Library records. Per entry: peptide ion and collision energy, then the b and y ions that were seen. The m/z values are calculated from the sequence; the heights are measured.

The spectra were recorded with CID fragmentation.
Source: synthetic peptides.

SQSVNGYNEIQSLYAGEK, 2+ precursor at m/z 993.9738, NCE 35
1840.835/5 [b17]
1771.850/10 [y16]
1711.792/1 [b16]
1684.818/8 [y15]
1654.771/9 [b15]
1585.749/47 [y14]
1583.734/11 [b14]
1471.706/47 [y13]
1420.670/18 [b13]
1414.685/22 [y12]
1307.586/4 [b12]
1251.622/100 [y11]
1220.554/19 [b11]
1137.579/33 [y10]
1092.496/12 [b10]
1008.536/40 [y9]
979.412/23 [b9]
950.458/47 [y17(2+)]
895.452/68 [y8]
886.429/41 [y16(2+)]
850.369/9 [b8]
842.912/18 [y15(2+)]
793.378/15 [y14(2+)]
767.393/89 [y7]
736.357/9 [y13(2+)]
736.326/9 [b7]
707.846/3 [y12(2+)]
680.361/24 [y6]
626.314/3 [y11(2+)]
573.263/7 [b6]
569.293/5 [y10(2+)]
567.277/63 [y5]
516.241/5 [b5]
404.214/34 [y4]
402.198/2 [b4]
333.177/16 [y3]
303.130/4 [b3]
276.155/1 [y2]

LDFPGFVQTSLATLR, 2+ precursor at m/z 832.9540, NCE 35
1551.817/1 [y14]
1490.789/1 [b14]
1436.790/1 [y13]
1377.705/1 [b13]
1289.721/11 [y12]
1276.657/3 [b12]
1205.620/3 [b11]
1192.668/5 [y11]
1135.647/3 [y10]
1092.536/2 [b10]
1005.504/2 [b9]
988.579/17 [y9]
904.456/4 [b8]
889.510/20 [y8]
776.412/7 [y14(2+)]
776.398/7 [b7]
761.452/9 [y7]
718.898/47 [y13(2+)]
677.329/5 [b6]
660.404/6 [y6]
645.364/100 [y12(2+)]
596.838/1 [y11(2+)]
573.372/3 [y5]
568.327/1 [y10(2+)]
530.261/1 [b5]
473.239/1 [b4]
460.288/5 [y4]
445.259/1 [y8(2+)]
389.251/4 [y3]
381.229/1 [y7(2+)]
376.187/1 [b3]
288.203/1 [y2]

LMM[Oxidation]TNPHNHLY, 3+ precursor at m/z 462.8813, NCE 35
1092.471/1 [b9]
995.469/1 [y8]
955.412/1 [b8]
894.422/1 [y7]
841.370/1 [b7]
780.379/3 [y6]
704.311/1 [b6]
683.326/1 [y5]
637.276/39 [y10(2+)]
607.258/1 [b5]
603.281/8 [b10(2+)]
571.756/100 [y9(2+)]
546.739/14 [b9(2+)]
498.238/10 [y8(2+)]
493.215/1 [b4]
478.210/1 [b8(2+)]
432.224/3 [y3]
421.188/2 [b7(2+)]
392.167/3 [b3]
390.693/5 [y6(2+)]
342.167/1 [y5(2+)]
295.165/5 [y2]
245.132/8 [b2]
182.081/18 [y1]

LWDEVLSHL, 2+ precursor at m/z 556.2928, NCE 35
998.494/7 [y8]
980.484/10 [b8]
843.425/3 [b7]
812.415/100 [y7]
756.393/8 [b6]
697.388/13 [y6]
643.309/13 [b5]
568.345/13 [y5]
544.240/12 [b4]
499.751/37 [y8(2+)]
490.745/61 [b8(2+)]
469.277/30 [y4]
415.198/13 [b3]
406.711/1 [y7(2+)]
356.193/16 [y3]
349.198/1 [y6(2+)]
300.171/36 [b2]
269.161/7 [y2]
235.142/1 [y4(2+)]

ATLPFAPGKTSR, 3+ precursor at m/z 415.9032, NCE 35
863.473/1 [y8]
716.405/1 [y7]
698.387/1 [b7]
645.368/1 [y6]
601.334/1 [b6]
587.833/3 [y11(2+)]
537.309/77 [y10(2+)]
536.295/1 [b11(2+)]
530.297/1 [b5]
492.779/1 [b10(2+)]
480.767/100 [y9(2+)]
442.255/1 [b9(2+)]
432.240/2 [y8(2+)]
383.229/1 [b4]
363.199/1 [y3]
358.706/37 [y7(2+)]
323.188/1 [y6(2+)]
286.176/3 [b3]
262.151/1 [y2]
246.150/1 [y4(2+)]
182.103/1 [y3(2+)]
175.119/1 [y1]
173.092/7 [b2]

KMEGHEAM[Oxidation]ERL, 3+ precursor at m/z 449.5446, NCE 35
1087.484/1 [y9]
1059.423/1 [b9]
958.441/1 [y8]
901.420/1 [y7]
783.345/1 [b7]
764.361/8 [y6]
712.308/1 [b6]
635.318/15 [y5]
609.766/100 [y10(2+)]
608.266/2 [b10(2+)]
583.266/8 [b5]
564.281/10 [y4]
544.245/24 [y9(2+)]
530.215/2 [b9(2+)]
479.724/13 [y8(2+)]
465.694/1 [b8(2+)]
451.213/1 [y7(2+)]
417.246/7 [y3]
392.176/7 [b7(2+)]
389.185/3 [b3]
382.684/3 [y6(2+)]
356.658/14 [b6(2+)]
318.163/2 [y5(2+)]
292.136/7 [b5(2+)]
288.203/4 [y2]
282.644/2 [y4(2+)]
260.143/1 [b2]
209.126/1 [y3(2+)]
195.096/1 [b3(2+)]
144.605/1 [y2(2+)]
132.102/1 [y1]